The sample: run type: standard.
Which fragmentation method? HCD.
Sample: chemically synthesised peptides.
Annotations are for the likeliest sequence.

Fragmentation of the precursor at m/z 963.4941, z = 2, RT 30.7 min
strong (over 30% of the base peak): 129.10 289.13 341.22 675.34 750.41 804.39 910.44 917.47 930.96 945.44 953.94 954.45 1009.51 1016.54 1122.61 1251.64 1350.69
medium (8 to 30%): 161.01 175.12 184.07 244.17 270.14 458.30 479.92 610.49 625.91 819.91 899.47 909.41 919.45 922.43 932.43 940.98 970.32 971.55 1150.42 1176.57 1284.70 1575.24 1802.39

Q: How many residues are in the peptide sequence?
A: Peptide length = 17 residues.

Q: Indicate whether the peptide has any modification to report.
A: Yes. Modification(s): carbamidomethylation on C4 and carbamidomethylation on C10.

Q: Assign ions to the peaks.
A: 244.17 y2, 341.22 y3, 750.41 y7, 910.44 y8, 1009.51 y9, 1122.61 y10, 1251.64 y11, 1350.69 y12, 819.91 y14 2+, 675.34 b6, 804.39 b7, 917.47 b8, 1016.54 b9, 1176.57 b10, 129.10 y1-H2O, 270.14 b3-H2O, 899.47 b8-H2O, 289.13 internal-C(+57.02)K

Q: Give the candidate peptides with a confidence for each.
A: SSLC(+57.02)KVEIVC(+57.02)PPQSPPK 99%

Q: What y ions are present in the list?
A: y2, y3, y7, y8, y9, y10, y11, y12 and y14.

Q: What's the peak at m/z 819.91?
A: m/z 819.91 is assigned as y14 2+, that is, the last 14 residues (CKVEIVCPPQSPPK), charge 2+.